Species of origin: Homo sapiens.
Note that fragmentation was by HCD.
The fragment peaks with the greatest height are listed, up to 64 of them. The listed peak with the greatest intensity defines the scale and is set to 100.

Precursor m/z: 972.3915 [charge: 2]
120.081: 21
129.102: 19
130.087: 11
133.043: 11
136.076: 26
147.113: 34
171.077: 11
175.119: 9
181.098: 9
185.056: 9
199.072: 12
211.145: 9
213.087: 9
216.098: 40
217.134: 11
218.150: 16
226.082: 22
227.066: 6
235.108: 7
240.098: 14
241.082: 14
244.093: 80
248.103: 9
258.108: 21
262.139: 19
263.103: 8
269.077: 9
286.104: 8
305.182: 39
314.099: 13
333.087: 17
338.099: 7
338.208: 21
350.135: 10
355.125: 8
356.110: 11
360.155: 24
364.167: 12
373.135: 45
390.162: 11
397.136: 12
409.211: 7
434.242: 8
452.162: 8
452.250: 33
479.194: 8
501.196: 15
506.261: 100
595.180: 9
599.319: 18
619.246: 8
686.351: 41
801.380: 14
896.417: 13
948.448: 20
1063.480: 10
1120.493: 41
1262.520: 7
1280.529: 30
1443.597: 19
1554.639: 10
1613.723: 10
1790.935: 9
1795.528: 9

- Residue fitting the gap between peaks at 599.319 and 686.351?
  The gap is 87.032, which matches serine (S), residue mass 87.032.

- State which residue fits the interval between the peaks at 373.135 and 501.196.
  Between the peaks lies a gap of 128.061, matching glutamine (Q), for which the residue mass is 128.059.

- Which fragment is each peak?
  244.093 (b2), 373.135 (b3), 686.351 (y6), 1120.493 (y10), 216.098 (a2), 305.182 (y3), 147.113 (y1), 452.250 (y4), 1280.529 (y11), 136.076 (immonium Y), 226.082 (b2-H2O), 120.081 (immonium F), 258.108 (EQ internal), 948.448 (y8), 1443.597 (y12), 129.102 (y1-H2O), 599.319 (y5), 333.087 (C[+57.0215]GD internal), 218.150 (y2), 501.196 (b4), 801.380 (y7), 240.098 (EQ-H2O internal), 130.087 (y1-NH3), 133.043 (immonium C(cam)), 356.110 (b3-NH3), 1063.480 (y9), 350.135 (FDS internal), 263.103 (DF internal), 434.242 (y4-H2O), 355.125 (b3-H2O), 452.162 (QYC[+57.0215] internal), 235.108 (SF internal), 1262.520 (y11-H2O), 227.066 (b2-NH3)

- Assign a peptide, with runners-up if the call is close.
  NEEQYC[+57.0215]GDFDSFFSAK
How sure: firm